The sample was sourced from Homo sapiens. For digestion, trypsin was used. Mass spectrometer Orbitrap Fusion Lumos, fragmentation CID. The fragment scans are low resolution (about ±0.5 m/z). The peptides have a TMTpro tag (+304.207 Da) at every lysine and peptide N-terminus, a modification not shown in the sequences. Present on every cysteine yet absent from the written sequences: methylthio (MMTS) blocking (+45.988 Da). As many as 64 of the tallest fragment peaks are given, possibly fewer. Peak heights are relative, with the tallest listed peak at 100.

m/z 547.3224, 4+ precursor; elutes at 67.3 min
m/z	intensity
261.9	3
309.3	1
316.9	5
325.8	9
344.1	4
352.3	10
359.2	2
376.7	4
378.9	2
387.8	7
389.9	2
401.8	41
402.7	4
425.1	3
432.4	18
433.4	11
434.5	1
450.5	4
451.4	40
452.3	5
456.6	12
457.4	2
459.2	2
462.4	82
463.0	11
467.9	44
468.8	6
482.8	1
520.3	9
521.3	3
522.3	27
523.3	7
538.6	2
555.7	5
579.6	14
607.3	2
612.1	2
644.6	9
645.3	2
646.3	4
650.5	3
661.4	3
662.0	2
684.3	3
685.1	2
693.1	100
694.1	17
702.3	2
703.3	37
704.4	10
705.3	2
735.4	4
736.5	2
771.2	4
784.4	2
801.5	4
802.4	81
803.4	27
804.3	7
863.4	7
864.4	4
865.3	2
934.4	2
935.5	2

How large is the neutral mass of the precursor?
With 1.00728 as the proton mass, (m/z − 1.00728) × 4 = 2185.260 Da.

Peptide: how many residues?
Number of residues: 15.

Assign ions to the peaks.
  451.4 y1 +K
  522.3 y2 +A
  650.5 y3 +Q
  325.8 y3^2+
  644.6 y9^2+
  693.1 y10^2+ +P
  771.2 y12^2+ +GV
  646.3 b3 +DPE
  703.3 b4 +G
  352.3 b4^2+
  802.4 b5 +V
  401.8 b5^2+
  612.1 b9^2+
  661.4 b10^2+ +V
  452.3 y1 iso1
  523.3 y2 iso1
  704.4 b4 iso1
  803.4 b5 iso1

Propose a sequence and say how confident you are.
DPEGVPPLLVSQQAK (high)